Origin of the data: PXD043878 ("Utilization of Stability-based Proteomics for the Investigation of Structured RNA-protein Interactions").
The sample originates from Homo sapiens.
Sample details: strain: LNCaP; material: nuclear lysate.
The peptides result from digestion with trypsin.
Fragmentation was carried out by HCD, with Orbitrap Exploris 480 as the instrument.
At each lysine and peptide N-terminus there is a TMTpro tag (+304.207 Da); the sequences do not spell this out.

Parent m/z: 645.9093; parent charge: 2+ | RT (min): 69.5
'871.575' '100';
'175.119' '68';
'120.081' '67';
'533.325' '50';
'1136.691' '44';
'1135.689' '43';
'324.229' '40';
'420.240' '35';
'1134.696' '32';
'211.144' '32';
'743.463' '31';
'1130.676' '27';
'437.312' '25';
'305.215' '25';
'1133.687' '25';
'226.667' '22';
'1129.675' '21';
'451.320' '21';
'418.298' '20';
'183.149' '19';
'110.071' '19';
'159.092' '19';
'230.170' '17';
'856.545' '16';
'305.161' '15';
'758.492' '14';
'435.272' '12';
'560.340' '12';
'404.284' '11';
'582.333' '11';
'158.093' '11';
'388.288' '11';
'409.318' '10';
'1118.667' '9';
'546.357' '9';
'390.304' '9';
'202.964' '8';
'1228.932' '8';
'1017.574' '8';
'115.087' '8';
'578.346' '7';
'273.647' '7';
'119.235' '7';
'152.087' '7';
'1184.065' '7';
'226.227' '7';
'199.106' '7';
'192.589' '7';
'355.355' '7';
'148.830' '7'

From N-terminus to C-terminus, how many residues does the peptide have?
Residues: 8.

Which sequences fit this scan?
DLPLLLFR
Estimated confidence: 99%

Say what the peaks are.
{"y1": 175.119, "y3": 435.272, "y6": 758.492, "y7": 871.575, "b1": 420.240, "b2": 533.325, "b4": 743.463, "b5": 856.545, "y1-NH3": 158.093, "y2-NH3": 305.161, "internal LPL": 324.229, "internal LPLL": 437.312, "F immonium": 120.081, "whole tag": 305.215}

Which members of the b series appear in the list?
b1, b2, b4 and b5.